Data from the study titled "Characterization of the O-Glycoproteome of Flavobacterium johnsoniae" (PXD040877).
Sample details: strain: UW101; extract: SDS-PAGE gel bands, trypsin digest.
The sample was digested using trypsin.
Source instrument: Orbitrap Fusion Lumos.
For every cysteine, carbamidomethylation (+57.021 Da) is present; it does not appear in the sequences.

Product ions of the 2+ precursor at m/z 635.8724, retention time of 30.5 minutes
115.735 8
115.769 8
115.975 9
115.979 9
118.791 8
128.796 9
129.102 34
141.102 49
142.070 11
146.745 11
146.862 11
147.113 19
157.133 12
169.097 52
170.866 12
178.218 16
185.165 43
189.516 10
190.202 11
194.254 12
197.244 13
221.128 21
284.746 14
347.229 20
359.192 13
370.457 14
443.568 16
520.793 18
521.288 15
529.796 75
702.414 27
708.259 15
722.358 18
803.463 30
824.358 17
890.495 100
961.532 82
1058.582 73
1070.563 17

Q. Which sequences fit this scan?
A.
1) VIPASTGNLASLK, firm

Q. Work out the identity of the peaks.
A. 147.113 = y1+, 347.229 = y3+, 702.414 = y7+, 803.463 = y8+, 890.495 = y9+, 961.532 = y10+, 1058.582 = y11+, 529.796 = y11++, 129.102 = y1-H2O+, 520.793 = y11-H2O++, 185.165 = a2+, 141.102 = int PA-CO, 169.097 = int PA

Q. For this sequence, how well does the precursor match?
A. The error is +0.8 ppm, given a calculated m/z of 635.8719.